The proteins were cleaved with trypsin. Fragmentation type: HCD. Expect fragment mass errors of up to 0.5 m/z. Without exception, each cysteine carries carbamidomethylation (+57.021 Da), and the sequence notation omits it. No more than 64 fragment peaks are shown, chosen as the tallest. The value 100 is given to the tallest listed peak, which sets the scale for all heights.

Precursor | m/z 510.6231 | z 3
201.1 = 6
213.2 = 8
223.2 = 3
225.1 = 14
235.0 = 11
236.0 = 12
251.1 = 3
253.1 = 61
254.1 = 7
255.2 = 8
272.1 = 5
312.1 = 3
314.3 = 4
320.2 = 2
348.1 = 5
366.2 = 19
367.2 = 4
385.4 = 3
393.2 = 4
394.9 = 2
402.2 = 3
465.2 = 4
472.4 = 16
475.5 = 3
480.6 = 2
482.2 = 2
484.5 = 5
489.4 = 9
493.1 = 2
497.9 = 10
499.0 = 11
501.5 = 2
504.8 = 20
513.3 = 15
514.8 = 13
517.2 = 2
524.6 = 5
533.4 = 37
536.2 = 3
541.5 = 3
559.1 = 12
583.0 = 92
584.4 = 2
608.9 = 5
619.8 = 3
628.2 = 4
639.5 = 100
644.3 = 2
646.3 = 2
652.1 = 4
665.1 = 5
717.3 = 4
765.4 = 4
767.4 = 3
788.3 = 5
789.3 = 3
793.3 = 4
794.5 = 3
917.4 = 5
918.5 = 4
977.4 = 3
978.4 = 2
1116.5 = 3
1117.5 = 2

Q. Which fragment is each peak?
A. y2+ +PR = 272.1 | y3+ +L = 385.4 | y4+ +Q = 513.3 | y5+ +D = 628.2 | y8++ +PLR = 497.9 | y9++ +A = 533.4 | y10++ +V = 583.0 | y11++ +L = 639.5 | y12+++ +H = 472.4 | b2+ +DH = 253.1 | b3+ +L = 366.2 | b4+ +V = 465.2 | b5+ +A = 536.2 | y2-NH3+ = 255.2 | b2-H2O+ = 235.0 | b2-NH3+ = 236.0 | b3-H2O+ = 348.1 | a2+ = 225.1 | p-H2O+++ = 504.8

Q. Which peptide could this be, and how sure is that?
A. DHLVAPLRDQLPR
Certainty: almost certain